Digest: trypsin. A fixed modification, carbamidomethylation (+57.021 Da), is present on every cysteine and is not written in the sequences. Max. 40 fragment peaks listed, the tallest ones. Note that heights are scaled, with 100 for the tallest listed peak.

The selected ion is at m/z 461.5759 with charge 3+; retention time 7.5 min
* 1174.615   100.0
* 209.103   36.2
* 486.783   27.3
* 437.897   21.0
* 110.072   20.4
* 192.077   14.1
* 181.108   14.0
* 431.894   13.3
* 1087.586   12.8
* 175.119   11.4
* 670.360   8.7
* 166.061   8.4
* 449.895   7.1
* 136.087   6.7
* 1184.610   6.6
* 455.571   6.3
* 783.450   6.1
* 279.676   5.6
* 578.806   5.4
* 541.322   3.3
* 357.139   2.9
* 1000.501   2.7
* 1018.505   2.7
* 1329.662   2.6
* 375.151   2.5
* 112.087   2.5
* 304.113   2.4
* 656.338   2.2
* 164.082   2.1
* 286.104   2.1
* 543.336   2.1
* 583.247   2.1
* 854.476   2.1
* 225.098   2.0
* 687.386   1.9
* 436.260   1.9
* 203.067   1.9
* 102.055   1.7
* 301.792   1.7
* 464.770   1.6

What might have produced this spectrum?
AHSDTAIENIRR (confidence 0.99)

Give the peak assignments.
imm E: 102.055
imm H: 110.072
imm R-NH3: 112.087
y(1): 175.119
a(2): 181.108
internal-SD: 203.067
b(2): 209.103
internal-HS: 225.098
y(4)^2: 279.676
internal-SDT-H2O: 286.104
internal-SDT: 304.113
internal-SDTA: 375.151
y(7)^2: 436.260
y(11)^3: 437.897
prec-H2O^3: 455.571
y(8)^2: 486.783
y(4)-NH3: 541.322
y(10)-H2O^2: 578.806
b(6): 583.247
y(11)^2: 656.338
y(5)-NH3: 670.360
y(5): 687.386
y(6)-NH3: 783.450
y(7)-NH3: 854.476
y(9): 1087.586
y(10): 1174.615